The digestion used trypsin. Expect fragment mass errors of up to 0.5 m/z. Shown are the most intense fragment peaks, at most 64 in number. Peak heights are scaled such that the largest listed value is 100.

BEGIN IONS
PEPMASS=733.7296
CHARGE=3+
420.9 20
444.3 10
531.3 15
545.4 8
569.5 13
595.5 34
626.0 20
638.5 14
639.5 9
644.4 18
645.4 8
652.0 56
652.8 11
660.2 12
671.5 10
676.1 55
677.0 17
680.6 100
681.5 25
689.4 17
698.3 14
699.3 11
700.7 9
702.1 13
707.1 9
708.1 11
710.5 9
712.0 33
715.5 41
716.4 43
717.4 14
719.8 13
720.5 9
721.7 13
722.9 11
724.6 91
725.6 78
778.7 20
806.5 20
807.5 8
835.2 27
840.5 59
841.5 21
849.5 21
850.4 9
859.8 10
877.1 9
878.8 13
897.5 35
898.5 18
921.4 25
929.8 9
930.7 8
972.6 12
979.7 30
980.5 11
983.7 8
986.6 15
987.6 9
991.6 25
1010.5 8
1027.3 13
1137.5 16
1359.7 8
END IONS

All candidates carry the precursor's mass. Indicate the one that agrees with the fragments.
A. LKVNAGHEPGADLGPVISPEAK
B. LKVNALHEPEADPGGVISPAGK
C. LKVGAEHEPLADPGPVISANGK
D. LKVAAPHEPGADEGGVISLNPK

A, namely LKVNAGHEPGADLGPVISPEAK.

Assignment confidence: 0.99
Peak identities:
420.9 y8++
444.3 y4
531.3 y5
595.5 b12++
644.4 y6
645.4 y6 M+1
652.0 b13++
671.5 b14-H2O++
676.1 y14++
680.6 b14++
778.7 b16++
835.2 b17++
840.5 y8
841.5 y8 M+1
849.5 b8
850.4 b8 M+1
878.8 b18++
897.5 y9
898.5 y9 M+1
979.7 y20++
986.6 b10-NH3
987.6 b10-NH3 M+1
991.6 b20++
1010.5 y10
1027.3 b21++
1359.7 b14